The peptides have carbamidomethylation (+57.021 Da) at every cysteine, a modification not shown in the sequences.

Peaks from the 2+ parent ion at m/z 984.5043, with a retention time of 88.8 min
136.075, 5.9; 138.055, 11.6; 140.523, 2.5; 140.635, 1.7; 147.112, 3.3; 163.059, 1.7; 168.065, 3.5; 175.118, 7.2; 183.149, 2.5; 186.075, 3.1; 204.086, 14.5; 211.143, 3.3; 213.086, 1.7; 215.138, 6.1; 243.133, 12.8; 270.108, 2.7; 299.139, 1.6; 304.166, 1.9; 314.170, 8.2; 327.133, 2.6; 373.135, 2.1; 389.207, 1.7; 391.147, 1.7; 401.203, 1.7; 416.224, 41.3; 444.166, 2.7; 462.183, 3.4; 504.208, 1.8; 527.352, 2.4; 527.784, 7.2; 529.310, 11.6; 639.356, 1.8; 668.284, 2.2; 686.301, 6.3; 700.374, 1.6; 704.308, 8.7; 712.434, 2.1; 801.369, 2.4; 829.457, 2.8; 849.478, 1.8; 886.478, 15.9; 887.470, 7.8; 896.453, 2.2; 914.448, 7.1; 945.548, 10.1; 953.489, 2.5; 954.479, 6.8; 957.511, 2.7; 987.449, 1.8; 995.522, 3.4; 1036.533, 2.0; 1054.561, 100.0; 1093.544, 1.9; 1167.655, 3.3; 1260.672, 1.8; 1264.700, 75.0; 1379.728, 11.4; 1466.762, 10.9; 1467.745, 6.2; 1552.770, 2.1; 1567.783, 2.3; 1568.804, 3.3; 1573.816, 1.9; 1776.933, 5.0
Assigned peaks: 175.118 -> y1, 183.149 -> int(PL-CO), 211.143 -> int(PL), 213.086 -> int(DP), 215.138 -> a2, 243.133 -> b2, 314.170 -> b3, 391.147 -> int(STSD), 401.203 -> b4, 416.224 -> y4, 527.784 -> y12^2, 529.310 -> y5, 686.301 -> b7-H2O, 704.308 -> b7, 801.369 -> b8, 829.457 -> y9, 886.478 -> y10, 914.448 -> b9, 957.511 -> y11, 1054.561 -> y12, 1167.655 -> y13, 1264.700 -> y14, 1379.728 -> y15, 1466.762 -> y16, 1552.770 -> b17, 1567.783 -> y17
Suggested sequence: LEASTSDPLPAGGGSVLPGSR [99%]
Modified residues: none
Formula: C83H138N24O31
Cleavages seen: 14 of 20
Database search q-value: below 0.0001
Measured neutral mass: 1966.994 Da

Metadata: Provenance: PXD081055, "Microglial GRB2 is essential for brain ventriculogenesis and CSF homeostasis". Species: Mus musculus. Sample conditions: material: whole brain; genotype: microglia-specific Grb2 knockout (Cx3cr1-Cre Grb2 fl/fl); health: hydrocephalus. Digestion protease: trypsin. Instrument: Q Exactive Plus; fragmentation: HCD.